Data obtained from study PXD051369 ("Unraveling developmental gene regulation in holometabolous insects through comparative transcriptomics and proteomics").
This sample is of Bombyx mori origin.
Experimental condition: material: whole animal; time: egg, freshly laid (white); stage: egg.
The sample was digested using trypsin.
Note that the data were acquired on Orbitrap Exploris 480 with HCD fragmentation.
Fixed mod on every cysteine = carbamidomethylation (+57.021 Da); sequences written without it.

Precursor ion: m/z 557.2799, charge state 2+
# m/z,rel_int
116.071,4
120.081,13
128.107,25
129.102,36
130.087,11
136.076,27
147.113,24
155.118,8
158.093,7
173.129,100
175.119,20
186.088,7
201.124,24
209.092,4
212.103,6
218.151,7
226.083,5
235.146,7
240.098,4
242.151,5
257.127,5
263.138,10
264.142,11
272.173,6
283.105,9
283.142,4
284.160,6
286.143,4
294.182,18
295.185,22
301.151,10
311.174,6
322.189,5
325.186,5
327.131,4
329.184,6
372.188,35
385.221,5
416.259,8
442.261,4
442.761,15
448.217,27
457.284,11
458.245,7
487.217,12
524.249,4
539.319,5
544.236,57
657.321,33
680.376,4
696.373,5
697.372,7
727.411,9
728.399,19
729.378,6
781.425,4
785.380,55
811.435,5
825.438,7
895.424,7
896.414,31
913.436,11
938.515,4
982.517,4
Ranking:
* SLQGALGDAN(-nh3)GK, 70%
Ion assignments: {"129.102": "y1-H2O", "130.087": "y1-NH3", "147.113": "y1", "158.093": "internal QG-CO", "173.129": "a2", "186.088": "internal QG", "201.124": "b2", "226.083": "internal AN(-nh3)G", "242.151": "internal LQ", "257.127": "internal QGA", "283.142": "y3-H2O", "301.151": "y3", "311.174": "b3-H2O", "329.184": "b3", "372.188": "y4", "448.217": "y10-H2O(2+)", "487.217": "y5", "544.236": "y6", "657.321": "y7", "785.380": "y9", "895.424": "y10-H2O", "896.414": "y10-NH3", "913.436": "y10"}